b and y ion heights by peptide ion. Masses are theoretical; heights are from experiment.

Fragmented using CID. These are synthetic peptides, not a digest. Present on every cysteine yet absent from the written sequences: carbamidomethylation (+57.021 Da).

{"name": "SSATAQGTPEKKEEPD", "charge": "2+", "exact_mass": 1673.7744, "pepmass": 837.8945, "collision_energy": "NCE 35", "data": [[347.156,2,"b4"],[418.193,5,"b5"],[486.238,2,"y8²⁺"],[546.252,2,"b6"],[593.807,2,"b12²⁺"],[603.273,2,"b7"],[617.278,12,"y5"],[629.302,4,"y11²⁺"],[658.328,11,"b13²⁺"],[704.321,11,"b8"],[715.344,9,"y13²⁺"],[722.849,100,"b14²⁺"],[745.373,24,"y6"],[750.862,8,"y14²⁺"],[771.376,16,"b15²⁺"],[794.378,3,"y15²⁺"],[801.374,4,"b9"],[930.416,5,"b10"],[971.468,72,"y8"],[1058.511,1,"b11"],[1072.516,14,"y9"],[1129.537,31,"y10"],[1186.606,16,"b12"],[1257.596,4,"y11"],[1315.649,21,"b13"],[1328.633,12,"y12"],[1444.691,65,"b14"],[1500.718,2,"y14"]]}

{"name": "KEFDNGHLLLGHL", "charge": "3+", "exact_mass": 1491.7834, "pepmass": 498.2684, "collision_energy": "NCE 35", "data": [[258.145,1,"b2"],[269.161,6,"y2"],[326.182,12,"y3"],[333.221,1,"y6²⁺"],[401.750,11,"y7²⁺"],[405.213,2,"b3"],[414.685,49,"b7²⁺"],[430.261,4,"y8²⁺"],[439.266,30,"y4"],[471.227,20,"b8²⁺"],[487.283,78,"y9²⁺"],[520.240,19,"b4"],[527.769,9,"b9²⁺"],[544.796,4,"y10²⁺"],[552.350,43,"y5"],[584.311,9,"b10²⁺"],[612.822,26,"b11²⁺"],[618.330,47,"y11²⁺"],[665.434,38,"y6"],[681.352,34,"b12²⁺"],[682.852,100,"y12²⁺"],[691.305,7,"b6"],[802.493,1,"y7"],[828.363,8,"b7"],[859.515,1,"y8"]]}

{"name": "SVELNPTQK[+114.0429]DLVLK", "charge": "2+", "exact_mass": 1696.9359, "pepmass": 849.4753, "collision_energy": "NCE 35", "data": [[260.197,4,"y2"],[316.150,7,"b3"],[359.265,5,"y3"],[429.234,8,"b4"],[472.349,8,"y4"],[529.814,5,"y8²⁺"],[543.277,9,"b5"],[578.340,22,"y9²⁺"],[587.376,10,"y5"],[613.804,3,"b10²⁺"],[635.362,18,"y10²⁺"],[640.330,1,"b6"],[670.346,2,"b11²⁺"],[691.904,23,"y11²⁺"],[719.880,5,"b12²⁺"],[741.378,5,"b7"],[756.425,27,"y12²⁺"],[776.422,8,"b13²⁺"],[805.959,17,"y13²⁺"],[829.514,10,"y6"],[869.436,4,"b8"],[957.573,4,"y7"],[1058.620,7,"y8"],[1111.574,3,"b9"],[1155.673,100,"y9"],[1226.601,4,"b10"],[1269.716,35,"y10"],[1339.685,4,"b11"],[1382.800,4,"y11"],[1438.754,11,"b12"],[1511.843,3,"y12"],[1551.838,6,"b13"]]}

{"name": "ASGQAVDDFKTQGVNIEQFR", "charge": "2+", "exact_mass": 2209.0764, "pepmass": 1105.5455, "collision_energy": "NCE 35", "data": [[322.187,1,"y2"],[344.156,2,"b4"],[415.194,5,"b5"],[450.246,13,"y3"],[514.262,7,"b6"],[579.289,17,"y4"],[629.289,8,"b7"],[660.357,1,"y11²⁺"],[692.373,10,"y5"],[733.891,9,"y12²⁺"],[744.316,19,"b8"],[791.405,7,"y13²⁺"],[806.416,45,"y6"],[848.918,8,"y14²⁺"],[891.384,13,"b9"],[898.452,11,"y15²⁺"],[905.484,12,"y7"],[933.971,20,"y16²⁺"],[944.955,1,"b18²⁺"],[962.505,71,"y8"],[998.000,2,"y17²⁺"],[1018.490,3,"b19²⁺"],[1019.479,11,"b10"],[1026.511,34,"y18²⁺"],[1070.027,9,"y19²⁺"],[1090.564,32,"y9"],[1120.527,9,"b11"],[1191.612,100,"y10"],[1248.585,25,"b12"],[1305.607,3,"b13"],[1319.707,37,"y11"],[1404.675,16,"b14"],[1466.775,96,"y12"],[1518.718,6,"b15"],[1581.802,43,"y13"],[1631.802,9,"b16"],[1696.829,36,"y14"],[1760.845,9,"b17"],[1795.897,8,"y15"],[1866.934,4,"y16"],[1888.904,2,"b18"]]}

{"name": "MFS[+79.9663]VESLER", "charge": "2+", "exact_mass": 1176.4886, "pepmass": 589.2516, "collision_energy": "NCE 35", "data": [[175.119,5,"y1"],[252.642,1,"y4²⁺"],[279.116,47,"b2"],[304.162,31,"y2"],[317.164,2,"y5²⁺"],[366.698,2,"y6²⁺"],[417.246,21,"y3"],[446.115,28,"b3"],[450.197,2,"y7²⁺"],[504.278,66,"y4"],[523.731,35,"y8²⁺"],[545.183,10,"b4"],[633.320,100,"y5"],[674.226,42,"b5"],[732.389,29,"y6"],[761.258,31,"b6"],[874.342,33,"b7"],[899.387,72,"y7"],[1003.384,4,"b8"],[1046.455,10,"y8"]]}

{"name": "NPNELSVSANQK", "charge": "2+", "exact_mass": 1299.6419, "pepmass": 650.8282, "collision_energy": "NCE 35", "data": [[212.103,6,"b2"],[275.171,3,"y2"],[326.146,3,"b3"],[389.214,19,"y3"],[455.188,25,"b4"],[460.251,19,"y4"],[545.280,12,"y10²⁺"],[547.283,74,"y5"],[568.273,28,"b5"],[593.807,100,"y11²⁺"],[646.352,3,"y6"],[733.384,83,"y7"],[754.373,11,"b7"],[841.405,7,"b8"],[846.468,64,"y8"],[912.442,6,"b9"],[975.511,40,"y9"],[1026.485,3,"b10"],[1089.553,14,"y10"],[1154.544,3,"b11"]]}

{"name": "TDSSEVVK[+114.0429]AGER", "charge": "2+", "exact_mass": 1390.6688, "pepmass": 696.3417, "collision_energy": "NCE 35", "data": [[217.082,3,"b2"],[304.162,11,"y2"],[361.183,33,"y3"],[387.217,1,"y6²⁺"],[391.146,1,"b4"],[432.220,62,"y4"],[436.751,2,"y7²⁺"],[501.272,4,"y8²⁺"],[520.189,10,"b5"],[544.788,6,"y9²⁺"],[588.304,45,"y10²⁺"],[609.286,1,"b11²⁺"],[619.257,22,"b6"],[645.818,6,"y11²⁺"],[674.358,100,"y5"],[718.325,14,"b7"],[773.426,76,"y6"],[872.495,42,"y7"],[960.463,28,"b8"],[1001.537,12,"y8"],[1031.500,18,"b9"],[1088.569,10,"y9"],[1175.601,5,"y10"],[1217.564,8,"b11"]]}

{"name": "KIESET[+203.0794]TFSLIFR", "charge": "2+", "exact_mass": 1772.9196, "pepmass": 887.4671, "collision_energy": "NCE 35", "data": [[322.187,39,"y2"],[371.229,41,"b3"],[435.271,38,"y3"],[446.219,1,"b6²⁺"],[458.261,15,"b4"],[548.355,21,"y4"],[570.277,3,"b8²⁺"],[587.304,64,"b5"],[635.388,100,"y5"],[670.335,15,"b10²⁺"],[726.877,14,"b11²⁺"],[782.456,70,"y6"],[800.411,2,"b12²⁺"],[823.420,11,"y12²⁺"],[883.504,6,"y7"],[891.431,1,"b6"],[992.478,9,"b7"],[1139.547,5,"b8"],[1187.631,70,"y8"],[1226.579,6,"b9"],[1316.673,12,"y9"],[1339.663,4,"b10"],[1403.705,66,"y10"],[1452.747,8,"b11"],[1532.748,51,"y11"],[1599.815,7,"b12"],[1645.832,14,"y12"]]}

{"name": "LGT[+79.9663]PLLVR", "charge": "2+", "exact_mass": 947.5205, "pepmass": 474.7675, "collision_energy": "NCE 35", "data": [[171.113,3,"b2"],[175.119,7,"y1"],[274.187,12,"y2"],[299.208,6,"y5²⁺"],[352.127,57,"b3"],[387.271,11,"y3"],[389.715,3,"y6²⁺"],[418.225,2,"y7²⁺"],[500.355,7,"y4"],[562.264,1,"b5"],[597.408,100,"y5"],[774.416,2,"b7"],[778.422,5,"y6"],[835.444,6,"y7"]]}